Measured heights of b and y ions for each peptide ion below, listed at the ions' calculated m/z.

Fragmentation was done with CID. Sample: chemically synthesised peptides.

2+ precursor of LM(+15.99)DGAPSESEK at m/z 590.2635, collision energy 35
1066.436 = 2 y10, 1033.414 = 2 b10, 919.400 = 100 y9, 904.372 = 1 b9
817.340 = 3 b8, 804.373 = 24 y8, 747.352 = 8 y7, 688.297 = 1 b7
676.315 = 99 y6, 601.265 = 1 b6, 579.262 = 2 y5, 533.721 = 16 y10^2+
504.212 = 28 b5, 492.230 = 2 y4, 460.204 = 1 y9^2+, 433.175 = 3 b4
376.154 = 12 b3, 374.180 = 1 y7^2+, 363.187 = 6 y3, 338.661 = 1 y6^2+
290.135 = 1 y5^2+, 276.155 = 1 y2, 261.127 = 11 b2

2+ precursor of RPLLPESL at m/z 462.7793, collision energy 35
793.457 = 21 b7, 768.450 = 1 y7, 706.425 = 39 b6, 671.397 = 3 y6
577.382 = 2 b5, 558.313 = 4 y5, 480.329 = 84 b4, 445.229 = 100 y4
397.232 = 27 b7^2+, 367.245 = 4 b3, 353.716 = 2 b6^2+, 348.177 = 2 y3
289.195 = 1 b5^2+, 254.161 = 6 b2, 219.134 = 18 y2, 132.102 = 1 y1

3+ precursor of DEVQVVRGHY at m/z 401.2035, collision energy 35
957.526 = 1 y8, 858.458 = 1 y7, 826.442 = 1 b7, 730.399 = 1 y6
670.341 = 1 b6, 631.331 = 1 y5, 571.272 = 1 b5, 543.788 = 1 y9^2+
532.263 = 1 y4, 510.765 = 2 b9^2+, 479.267 = 100 y8^2+, 472.204 = 1 b4
442.235 = 1 b8^2+, 429.733 = 35 y7^2+, 413.725 = 1 b7^2+, 344.145 = 3 b3
319.140 = 1 y2, 316.169 = 4 y5^2+, 266.635 = 1 y4^2+, 245.077 = 19 b2
188.584 = 1 y3^2+, 182.081 = 2 y1, 160.074 = 1 y2^2+

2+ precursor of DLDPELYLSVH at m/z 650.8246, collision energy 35
1185.615 = 1 y10, 1145.573 = 1 b10, 1072.531 = 36 y9, 1046.504 = 1 b9
959.472 = 18 b8, 957.504 = 100 y8, 860.451 = 3 y7, 846.388 = 14 b7
731.409 = 10 y6, 683.325 = 17 b6, 618.325 = 27 y5, 593.311 = 1 y10^2+
570.241 = 3 b5, 536.769 = 40 y9^2+, 479.256 = 80 y8^2+, 455.261 = 17 y4
441.198 = 1 b4, 430.729 = 1 y7^2+, 366.208 = 1 y6^2+, 344.145 = 34 b3
342.177 = 14 y3, 255.145 = 2 y2, 229.118 = 13 b2

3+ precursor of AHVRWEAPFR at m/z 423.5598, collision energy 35
947.485 = 1 b8, 850.432 = 2 b7, 805.399 = 2 y6, 779.395 = 1 b6
650.352 = 1 b5, 619.320 = 1 y5, 599.317 = 5 y9^2+, 547.780 = 1 b9^2+
530.788 = 100 y8^2+, 490.277 = 11 y4, 481.254 = 12 y7^2+, 474.246 = 3 b8^2+
464.273 = 1 b4, 425.720 = 1 b7^2+, 419.240 = 6 y3, 403.203 = 3 y6^2+
390.201 = 13 b6^2+, 325.680 = 3 b5^2+, 322.187 = 2 y2, 310.164 = 1 y5^2+
308.172 = 4 b3, 245.642 = 1 y4^2+, 232.640 = 2 b4^2+, 210.124 = 6 y3^2+
209.103 = 25 b2, 175.119 = 4 y1

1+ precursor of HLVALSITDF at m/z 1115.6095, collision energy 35
978.551 = 1 y9, 950.531 = 100 b9, 865.467 = 7 y8, 835.504 = 38 b8
766.398 = 6 y7, 734.456 = 39 b7, 695.361 = 2 y6, 621.372 = 26 b6
582.277 = 1 y5, 534.340 = 39 b5, 495.245 = 1 y4, 421.256 = 11 b4
382.161 = 1 y3, 350.219 = 3 b3

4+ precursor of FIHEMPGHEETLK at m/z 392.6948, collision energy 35
1207.520 = 1 b10, 949.435 = 1 b8, 910.463 = 1 y8, 813.410 = 1 y7
812.376 = 1 b7, 756.389 = 1 y6, 711.330 = 1 b12^2+, 658.302 = 2 b5
654.788 = 12 b11^2+, 654.306 = 1 y11^2+, 619.330 = 5 y5, 604.264 = 2 b10^2+
585.777 = 6 y10^2+, 539.742 = 1 b9^2+, 527.261 = 9 b4, 521.255 = 6 y9^2+
490.287 = 3 y4, 474.555 = 100 b12^3+, 474.234 = 100 y12^3+, 455.735 = 88 y8^2+
436.861 = 44 b11^3+, 436.540 = 44 y11^3+, 407.209 = 7 y7^2+, 406.692 = 1 b7^2+
403.178 = 1 b10^3+, 398.219 = 5 b3, 378.698 = 10 y6^2+, 378.181 = 2 b6^2+
361.245 = 2 y3, 360.164 = 3 b9^3+, 347.839 = 1 y9^3+, 329.655 = 6 b5^2+
317.150 = 9 b8^3+, 310.169 = 1 y5^2+, 304.159 = 21 y8^3+, 264.134 = 5 b4^2+
261.160 = 2 b2, 260.197 = 2 y2, 199.613 = 2 b3^2+, 181.126 = 1 y3^2+
147.113 = 4 y1

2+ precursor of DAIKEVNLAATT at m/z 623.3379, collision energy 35
1126.610 = 1 b11, 1059.604 = 1 y10, 1025.563 = 37 b10, 954.525 = 25 b9
946.520 = 4 y9, 883.488 = 27 b8, 818.425 = 3 y8, 770.404 = 10 b7
689.383 = 1 y7, 656.361 = 18 b6, 590.314 = 12 y6, 563.809 = 100 b11^2+
557.293 = 2 b5, 530.306 = 2 y10^2+, 513.285 = 36 b10^2+, 477.766 = 13 b9^2+
476.271 = 5 y5, 442.248 = 2 b8^2+, 428.250 = 1 b4, 363.187 = 4 y4
300.155 = 3 b3, 292.150 = 3 y3, 221.113 = 8 y2, 187.071 = 1 b2